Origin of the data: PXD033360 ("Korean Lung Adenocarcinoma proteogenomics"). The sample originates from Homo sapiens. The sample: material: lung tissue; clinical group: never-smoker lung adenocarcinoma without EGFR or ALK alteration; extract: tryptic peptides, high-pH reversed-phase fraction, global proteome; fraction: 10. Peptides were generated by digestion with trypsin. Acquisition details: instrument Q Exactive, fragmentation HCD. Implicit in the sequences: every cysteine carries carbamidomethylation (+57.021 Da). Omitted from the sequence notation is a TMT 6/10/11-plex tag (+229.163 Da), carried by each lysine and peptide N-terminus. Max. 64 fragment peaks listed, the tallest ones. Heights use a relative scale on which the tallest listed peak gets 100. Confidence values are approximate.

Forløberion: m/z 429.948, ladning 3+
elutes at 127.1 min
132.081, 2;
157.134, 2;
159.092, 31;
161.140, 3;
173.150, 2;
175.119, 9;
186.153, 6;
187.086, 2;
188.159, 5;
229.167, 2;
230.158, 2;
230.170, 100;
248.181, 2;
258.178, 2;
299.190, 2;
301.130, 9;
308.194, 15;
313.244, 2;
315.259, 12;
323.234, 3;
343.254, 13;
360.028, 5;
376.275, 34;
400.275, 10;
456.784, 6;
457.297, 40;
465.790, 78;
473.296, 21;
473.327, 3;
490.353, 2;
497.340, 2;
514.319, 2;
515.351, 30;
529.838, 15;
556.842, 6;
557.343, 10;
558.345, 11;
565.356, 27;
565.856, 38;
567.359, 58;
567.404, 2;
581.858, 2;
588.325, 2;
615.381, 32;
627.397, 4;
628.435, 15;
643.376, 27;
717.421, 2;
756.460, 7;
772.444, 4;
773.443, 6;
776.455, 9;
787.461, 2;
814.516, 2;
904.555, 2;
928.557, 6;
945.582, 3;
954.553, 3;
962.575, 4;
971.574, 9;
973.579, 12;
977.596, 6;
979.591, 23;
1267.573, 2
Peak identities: 376.275 = y1 +K | 323.234 = y3^2 +LR | 945.582 = y6 +GGW | 473.296 = y6^2 | 343.254 = b1 +I | 400.275 = b2 +G | 457.297 = b3 +G | 643.376 = b4 +W | 756.460 = b5 +L | 456.784 = b6^2 +R | 515.351 = y2-NH3 | 258.178 = y2-NH3^2 | 628.435 = y3-NH3 | 814.516 = y4-NH3 | 928.557 = y6-NH3 | 315.259 = a1 | 615.381 = a4 | 301.130 = internal-GGW | 159.092 = imm. W | 230.170 = whole tag
Call: IGGWLRK
Est. probability: 80%
Also possible: LGGWLRK (20%)
Mass alone cannot separate the I and L versions.
Measured neutral mass: 1286.822 Da